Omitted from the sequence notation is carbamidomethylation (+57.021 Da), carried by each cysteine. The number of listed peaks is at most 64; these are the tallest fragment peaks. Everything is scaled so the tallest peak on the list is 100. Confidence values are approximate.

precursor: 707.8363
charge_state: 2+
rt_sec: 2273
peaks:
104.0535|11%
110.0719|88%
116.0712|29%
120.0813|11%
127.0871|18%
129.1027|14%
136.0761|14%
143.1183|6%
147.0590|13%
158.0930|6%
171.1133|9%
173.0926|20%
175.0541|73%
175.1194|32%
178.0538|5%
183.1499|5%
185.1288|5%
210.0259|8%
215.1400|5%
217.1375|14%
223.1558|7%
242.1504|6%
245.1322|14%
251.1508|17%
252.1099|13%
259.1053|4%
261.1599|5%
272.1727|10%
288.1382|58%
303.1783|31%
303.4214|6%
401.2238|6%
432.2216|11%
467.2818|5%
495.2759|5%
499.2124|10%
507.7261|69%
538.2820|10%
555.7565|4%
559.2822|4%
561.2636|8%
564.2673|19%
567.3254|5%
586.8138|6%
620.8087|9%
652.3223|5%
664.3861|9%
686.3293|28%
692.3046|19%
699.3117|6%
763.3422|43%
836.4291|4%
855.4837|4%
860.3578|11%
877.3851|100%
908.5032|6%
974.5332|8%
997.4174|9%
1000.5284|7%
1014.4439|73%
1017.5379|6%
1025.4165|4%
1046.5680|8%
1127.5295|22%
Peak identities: imm(M) at 104.05 | imm(H) at 110.07 | a1 at 147.06 | y1-NH3 at 158.09 | b1 at 175.05 | y1 at 175.12 | int LH-CO at 223.16 | int LH at 251.15 | int HN at 252.11 | b2 at 288.14 | y2 at 303.18 | b3 at 401.22 | y3 at 432.22 | y8-NH3 2+ at 499.21 | y8 2+ at 507.73 | b4 at 538.28 | y9-NH3 2+ at 555.76 | y4 at 561.26 | y9 2+ at 564.27 | y10 2+ at 620.81 | b5 at 652.32 | y5 at 692.30 | y6 at 763.34 | y7-NH3 at 860.36 | y7 at 877.39 | y8-NH3 at 997.42 | y8 at 1014.44 | y9 at 1127.53
Ranked matches: {"(+43.01)-MLLHNAMEEQR": 0.90}
Formula: C57H95N19O19S2
Precursor error: +6.2 ppm
Explained intensity: 71%
Backbone bonds with an ion: 10 of 10
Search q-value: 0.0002
Protein match: Uncharacterized protein (NITINOP_1491, A0A0S4KXU4)
Protein positions: 53-63
Protein's organism: Candidatus Nitrospira
Measured neutral mass: 1413.658 Da

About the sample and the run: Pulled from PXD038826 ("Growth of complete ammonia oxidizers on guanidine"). Organism: Candidatus Nitrospira inopinata. Cleavage enzyme: trypsin. These are HCD spectra acquired on Q Exactive HF.